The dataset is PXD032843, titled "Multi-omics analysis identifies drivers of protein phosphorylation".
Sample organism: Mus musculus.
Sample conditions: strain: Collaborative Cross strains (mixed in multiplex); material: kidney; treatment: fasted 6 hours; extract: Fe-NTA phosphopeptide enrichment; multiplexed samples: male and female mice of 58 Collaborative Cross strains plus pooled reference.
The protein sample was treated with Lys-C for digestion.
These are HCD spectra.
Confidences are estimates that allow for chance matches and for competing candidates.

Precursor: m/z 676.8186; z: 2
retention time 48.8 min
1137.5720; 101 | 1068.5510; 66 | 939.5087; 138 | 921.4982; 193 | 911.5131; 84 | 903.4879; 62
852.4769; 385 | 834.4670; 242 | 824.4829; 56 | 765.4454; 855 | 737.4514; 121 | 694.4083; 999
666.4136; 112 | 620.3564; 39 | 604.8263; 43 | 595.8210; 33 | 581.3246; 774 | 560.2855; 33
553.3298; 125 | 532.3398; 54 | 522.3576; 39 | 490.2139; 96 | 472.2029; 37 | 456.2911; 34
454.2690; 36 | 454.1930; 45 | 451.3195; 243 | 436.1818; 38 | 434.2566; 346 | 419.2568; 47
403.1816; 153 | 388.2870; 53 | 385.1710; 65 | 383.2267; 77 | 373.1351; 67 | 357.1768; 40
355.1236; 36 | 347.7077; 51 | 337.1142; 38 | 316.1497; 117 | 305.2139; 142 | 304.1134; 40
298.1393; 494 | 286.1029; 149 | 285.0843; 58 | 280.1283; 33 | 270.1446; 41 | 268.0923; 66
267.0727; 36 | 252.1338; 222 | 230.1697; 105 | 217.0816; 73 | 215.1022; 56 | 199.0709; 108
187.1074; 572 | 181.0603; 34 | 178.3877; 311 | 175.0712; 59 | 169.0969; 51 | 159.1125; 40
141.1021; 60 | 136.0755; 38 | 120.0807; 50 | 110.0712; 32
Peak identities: y2 +S(ph)V 285.0843, b1 +(tmtpro)-E 434.2566, b2 +F 581.3246, b3 +L 694.4083, b4 +A 765.4454, b5 +S 852.4769, b6 +S 939.5087, b7 +E 1068.5510, y2-H3PO4 187.1074, y2-H2O 267.0727, y3-H3PO4 316.1497, y4-H3PO4 403.1816, y5-H3PO4 490.2139, b5-H2O 834.4670, b6-H2O 921.4982, b8-H3PO4 1137.5720, a2 553.3298, a3 666.4136, a4 737.4514, a5 824.4829, a6 911.5131, internal SS 175.0712, internal SE-H2O 199.0709, internal SE 217.0816, internal SSE-H2O 286.1029, internal SSE 304.1134, imm F 120.0807, cleaved tag 305.2139
What it could be:
1) (tmtpro)-EFLASSES(ph)V (confidence 0.99)
Molecular formula: C50[13C]7H91N10[15N]2O23P
Theoretical neutral mass: 1351.6233 Da
Intensity explained: 69%
Bond coverage: 7 of 8
Measured neutral mass: 1351.623 Da
Cleavage: one end was not made by the enzyme
Order not fixed by the main ion series: S8-V9